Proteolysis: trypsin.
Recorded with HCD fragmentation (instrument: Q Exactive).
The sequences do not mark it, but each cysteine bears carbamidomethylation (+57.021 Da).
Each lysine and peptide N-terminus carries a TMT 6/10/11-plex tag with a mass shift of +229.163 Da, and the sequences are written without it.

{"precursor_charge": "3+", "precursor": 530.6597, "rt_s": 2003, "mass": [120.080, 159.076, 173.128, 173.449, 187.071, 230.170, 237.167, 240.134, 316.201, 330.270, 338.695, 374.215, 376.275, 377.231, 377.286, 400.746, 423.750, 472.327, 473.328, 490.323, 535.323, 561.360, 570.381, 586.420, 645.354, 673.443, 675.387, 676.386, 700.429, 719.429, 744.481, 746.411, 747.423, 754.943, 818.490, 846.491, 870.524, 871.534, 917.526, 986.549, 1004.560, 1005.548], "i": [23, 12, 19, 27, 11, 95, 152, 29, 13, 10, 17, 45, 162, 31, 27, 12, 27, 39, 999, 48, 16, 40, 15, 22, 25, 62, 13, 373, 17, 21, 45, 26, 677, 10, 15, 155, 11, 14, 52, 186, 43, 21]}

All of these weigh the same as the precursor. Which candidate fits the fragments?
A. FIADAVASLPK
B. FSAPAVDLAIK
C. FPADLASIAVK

Option A: FIADAVASLPK. The matched b and y ions number 12 for A, 2 for B and 2 for C.

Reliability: 99%
Ion assignments:
imm(F): 120.08
internal AS: 159.08
internal AD: 187.07
intact tag: 230.17
y(2)²⁺: 237.17
y(1): 376.28
y(2): 473.33
b(2): 490.32
b(3): 561.36
y(4): 673.44
b(4): 676.39
a(5): 719.43
y(5): 744.48
b(5): 747.42
a(6): 818.49
b(6): 846.49
b(7): 917.53
b(8)-H2O: 986.55
b(8): 1004.56